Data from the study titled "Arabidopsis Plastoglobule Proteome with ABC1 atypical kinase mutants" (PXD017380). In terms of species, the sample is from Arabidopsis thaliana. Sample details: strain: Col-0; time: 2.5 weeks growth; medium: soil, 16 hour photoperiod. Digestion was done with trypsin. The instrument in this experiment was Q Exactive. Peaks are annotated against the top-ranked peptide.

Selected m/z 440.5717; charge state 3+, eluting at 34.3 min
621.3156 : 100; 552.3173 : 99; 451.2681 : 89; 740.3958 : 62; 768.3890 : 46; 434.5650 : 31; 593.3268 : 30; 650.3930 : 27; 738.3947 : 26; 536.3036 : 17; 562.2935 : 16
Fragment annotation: 621.3156 -> b5, 552.3173 -> y4, 451.2681 -> y3, 740.3958 -> a6, 768.3890 -> b6, 434.5650 -> parent-H2O(3+), 593.3268 -> a5, 738.3947 -> y6-H2O
ID: LRMYGFTYLR
How sure: 0.90
Other possibilities: nothing close
PTMs: none; Explained intensity: 89%; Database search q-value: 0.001; Neutral mass: 1318.693 Da; Order taken from the database: L1-G5, Y8-R10